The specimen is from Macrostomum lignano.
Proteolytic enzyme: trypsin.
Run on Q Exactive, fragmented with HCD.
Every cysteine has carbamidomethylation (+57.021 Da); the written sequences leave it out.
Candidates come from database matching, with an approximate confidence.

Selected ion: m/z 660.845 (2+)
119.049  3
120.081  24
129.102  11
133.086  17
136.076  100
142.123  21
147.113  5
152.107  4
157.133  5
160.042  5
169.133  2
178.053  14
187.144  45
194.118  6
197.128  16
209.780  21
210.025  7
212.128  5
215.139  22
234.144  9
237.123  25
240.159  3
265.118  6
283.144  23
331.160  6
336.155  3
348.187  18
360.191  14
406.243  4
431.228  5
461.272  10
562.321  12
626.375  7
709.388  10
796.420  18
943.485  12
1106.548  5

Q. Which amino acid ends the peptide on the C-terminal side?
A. K, lysine.

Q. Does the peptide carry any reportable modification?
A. No, none.

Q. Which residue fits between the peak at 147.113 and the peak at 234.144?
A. The observed gap, 87.031, agrees with the residue mass of serine (S), 87.032.

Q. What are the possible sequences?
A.
- ITYFSFTLNSK - 99%

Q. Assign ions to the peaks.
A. {"147.113": "y1", "234.144": "y2", "348.187": "y3", "461.272": "y4", "562.321": "y5", "709.388": "y6", "796.420": "y7", "943.485": "y8", "1106.548": "y9", "215.139": "b2", "129.102": "y1-H2O", "331.160": "y3-NH3", "197.128": "b2-H2O", "360.191": "b3-H2O", "187.144": "a2", "237.123": "TY-CO internal", "265.118": "TY internal", "336.155": "SFT internal", "120.081": "F immonium", "136.076": "Y immonium"}

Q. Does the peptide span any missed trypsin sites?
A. Zero missed sites.

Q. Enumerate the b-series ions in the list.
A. b2.

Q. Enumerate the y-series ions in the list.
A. y1, y2, y3, y4, y5, y6, y7, y8 and y9.

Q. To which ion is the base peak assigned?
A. The signal at m/z 136.076 corresponds to Y immonium, namely the immonium ion of tyrosine.